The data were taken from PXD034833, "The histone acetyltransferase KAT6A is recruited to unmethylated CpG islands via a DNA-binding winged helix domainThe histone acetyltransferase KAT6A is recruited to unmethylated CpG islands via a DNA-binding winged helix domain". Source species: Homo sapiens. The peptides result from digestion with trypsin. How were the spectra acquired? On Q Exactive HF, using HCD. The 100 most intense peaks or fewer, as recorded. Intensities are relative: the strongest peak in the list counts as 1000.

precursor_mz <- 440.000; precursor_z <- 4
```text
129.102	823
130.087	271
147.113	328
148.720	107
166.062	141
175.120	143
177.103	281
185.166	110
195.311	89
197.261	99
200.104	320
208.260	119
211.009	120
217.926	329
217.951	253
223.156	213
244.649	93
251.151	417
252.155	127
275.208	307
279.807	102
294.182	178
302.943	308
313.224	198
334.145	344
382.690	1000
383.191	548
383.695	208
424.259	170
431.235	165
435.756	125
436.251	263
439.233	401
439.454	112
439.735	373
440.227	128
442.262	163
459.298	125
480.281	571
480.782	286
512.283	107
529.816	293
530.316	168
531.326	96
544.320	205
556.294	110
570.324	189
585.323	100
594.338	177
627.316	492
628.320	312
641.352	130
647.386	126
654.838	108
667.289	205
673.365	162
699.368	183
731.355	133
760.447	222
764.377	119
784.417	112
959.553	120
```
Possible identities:
1) KALEQEVAQLEKDKK - secure
Intensity explained: 32%
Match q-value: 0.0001
Taxon: Homo sapiens
Observed mass: 1755.971 Da
Peak annotations: 129.10 is y1-H2O+, 130.09 is y1-NH3+, 147.11 is y1+, 275.21 is y2+, 313.22 is b3+, 424.26 is b4-H2O+, 435.76 is y7-H2O++, 436.25 is y7-NH3++, 442.26 is b4+, 480.28 is y8++, 480.78 is y8++ isotope, 529.82 is y9++, 530.32 is y9++ isotope, 570.32 is b5+, 594.34 is y10++, 699.37 is b6+, 959.55 is y8+